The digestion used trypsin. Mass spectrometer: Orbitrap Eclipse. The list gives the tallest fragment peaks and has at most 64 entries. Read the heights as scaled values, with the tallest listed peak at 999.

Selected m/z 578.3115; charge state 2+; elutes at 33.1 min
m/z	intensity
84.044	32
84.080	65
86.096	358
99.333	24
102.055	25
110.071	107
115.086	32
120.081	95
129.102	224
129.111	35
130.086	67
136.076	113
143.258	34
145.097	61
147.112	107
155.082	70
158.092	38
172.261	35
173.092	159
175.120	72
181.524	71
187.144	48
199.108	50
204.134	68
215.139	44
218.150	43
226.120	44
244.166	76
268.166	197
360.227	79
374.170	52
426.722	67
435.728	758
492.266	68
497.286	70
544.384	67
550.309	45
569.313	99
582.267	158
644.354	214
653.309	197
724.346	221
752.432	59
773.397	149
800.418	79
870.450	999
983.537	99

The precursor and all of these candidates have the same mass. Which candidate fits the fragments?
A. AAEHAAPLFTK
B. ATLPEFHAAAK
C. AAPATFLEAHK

Best fit: B
b and y ion matches: 1 for A, 11 for B and 1 for C.

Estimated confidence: 99%
Matched peaks: 870.450: y8 | 435.728: y8++ | 86.096: Imm-L/I | 129.102: y1-H2O | 644.354: y6 | 653.309: internal-PEFHAA | 268.166: b3-H2O | 173.092: b2 | 582.267: internal-PEFHA | 773.397: y7 | 147.112: y1 | 110.071: Imm-H | 569.313: p-H2O++ | 983.537: y9 | 120.081: Imm-F | 360.227: y4 | 155.082: b2-H2O | 497.286: y5 | 492.266: y9++ | 130.086: y1-NH3 | 426.722: y8-H2O++ | 84.080: Imm-K-NH3 | 145.097: a2 | 374.170: internal-PEF | 187.144: internal-TL-CO | 215.139: internal-TL | 218.150: y2 | 84.044: Imm-E-H2O | 102.055: Imm-E